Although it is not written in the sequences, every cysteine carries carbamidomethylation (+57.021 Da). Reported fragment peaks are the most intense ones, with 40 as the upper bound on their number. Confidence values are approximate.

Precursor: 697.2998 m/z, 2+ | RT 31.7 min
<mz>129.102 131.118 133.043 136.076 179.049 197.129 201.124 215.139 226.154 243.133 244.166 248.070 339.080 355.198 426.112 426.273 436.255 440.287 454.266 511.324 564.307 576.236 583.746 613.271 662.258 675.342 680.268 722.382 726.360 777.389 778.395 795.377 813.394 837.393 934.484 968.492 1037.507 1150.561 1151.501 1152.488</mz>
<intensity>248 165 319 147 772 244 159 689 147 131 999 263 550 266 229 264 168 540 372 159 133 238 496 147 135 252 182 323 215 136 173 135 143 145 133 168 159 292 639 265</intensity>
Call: ELPGHTGYLSCC
Estimated confidence: fair
Labelled peaks:
y1: 179.049
y2: 339.080
y3: 426.112
y10^2+: 576.236
b2: 243.133
b9: 968.492
b8-18: 837.393
b10-18: 1037.507
a2: 215.139
int. PGHTGY: 613.271
C(cam) immonium: 133.043
Y immonium: 136.076

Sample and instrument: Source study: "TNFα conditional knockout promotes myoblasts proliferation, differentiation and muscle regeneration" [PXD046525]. The origin of the sample is Mus musculus. The sample: material: primary myoblasts; genotype: floxed control (Tnf flox); time: 2 days differentiation; extract: nuclear protein fraction. Protein cleavage by trypsin. Precursors were fragmented using HCD; instrument: Orbitrap Exploris 480.